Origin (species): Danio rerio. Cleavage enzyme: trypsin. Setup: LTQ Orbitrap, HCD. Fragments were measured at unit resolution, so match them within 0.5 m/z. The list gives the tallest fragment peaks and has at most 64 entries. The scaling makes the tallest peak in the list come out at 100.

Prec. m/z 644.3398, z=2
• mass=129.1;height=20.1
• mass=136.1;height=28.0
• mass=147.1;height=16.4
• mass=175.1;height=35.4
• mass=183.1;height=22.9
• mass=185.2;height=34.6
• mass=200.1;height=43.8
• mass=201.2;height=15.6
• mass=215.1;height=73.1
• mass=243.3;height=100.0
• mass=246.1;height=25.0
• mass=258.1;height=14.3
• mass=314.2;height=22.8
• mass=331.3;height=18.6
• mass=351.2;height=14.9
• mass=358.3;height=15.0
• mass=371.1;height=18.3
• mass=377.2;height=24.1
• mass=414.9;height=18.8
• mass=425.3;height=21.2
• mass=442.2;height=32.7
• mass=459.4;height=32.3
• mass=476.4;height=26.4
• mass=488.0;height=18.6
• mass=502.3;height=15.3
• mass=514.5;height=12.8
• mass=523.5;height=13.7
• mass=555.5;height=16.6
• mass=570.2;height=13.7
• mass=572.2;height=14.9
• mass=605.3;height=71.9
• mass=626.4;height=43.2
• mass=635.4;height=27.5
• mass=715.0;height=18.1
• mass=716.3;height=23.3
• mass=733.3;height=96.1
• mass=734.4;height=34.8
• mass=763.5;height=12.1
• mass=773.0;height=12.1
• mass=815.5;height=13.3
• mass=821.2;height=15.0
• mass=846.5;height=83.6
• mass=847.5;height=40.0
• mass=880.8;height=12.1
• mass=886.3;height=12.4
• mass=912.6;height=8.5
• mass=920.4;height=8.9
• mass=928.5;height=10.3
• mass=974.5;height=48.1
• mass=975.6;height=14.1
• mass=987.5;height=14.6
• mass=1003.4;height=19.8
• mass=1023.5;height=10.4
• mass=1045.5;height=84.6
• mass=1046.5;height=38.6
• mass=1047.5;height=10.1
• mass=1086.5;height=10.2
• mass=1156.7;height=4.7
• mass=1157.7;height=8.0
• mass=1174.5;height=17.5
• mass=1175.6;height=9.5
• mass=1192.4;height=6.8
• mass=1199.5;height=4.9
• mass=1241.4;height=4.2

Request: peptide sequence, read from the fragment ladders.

With a charge of 2+, the precursor at m/z 644.3398 amounts to 1286.665 Da as a neutral molecule.

Starting from water plus a proton (19.018), the y series reads from the C-terminus:
y1 175.1: +156.1 = R
y2 246.1: +71.0 = A
y3 377.2: +131.1 = M
y4 476.4: +99.2 = V
y5 605.3: +128.9 = E
y6 733.3: +128.0 = K/Q
y7 846.5: +113.2 = L/I
y8 974.5: +128.0 = K/Q
y9 1045.5: +71.0 = A
y10 1174.5: +129.0 = E
The whole peptide (MH+) lies 113.2 above the last y ion, matching L/I

b series | from N-terminus | start H+ (1.007):
b2 243.3: +242.3 = a gap consistent with E + L/I, or K/Q + N
b3 314.2: +70.9 = A
b4 442.2: +128.0 = K/Q

Spectrum assigned to LEAQLQEVMAR (calc. 1286.665 Da). These steps cannot tell L from I or K from Q.

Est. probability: 99%
Peaks accounted for:
mz,ion
175.1,y1
215.1,a2
243.3,b2
246.1,y2
314.2,b3
377.2,y3
414.9,y7-H2O++
425.3,b4-NH3
442.2,b4
476.4,y4
488.0,y8++
514.5,y9-H2O++
523.5,y9++
605.3,y5
635.4,parent-H2O++
733.3,y6
734.4,y6 isotope
846.5,y7
847.5,y7 isotope
974.5,y8
975.6,y8 isotope
1045.5,y9
1046.5,y9 isotope
1156.7,y10-H2O
1174.5,y10
1175.6,y10 isotope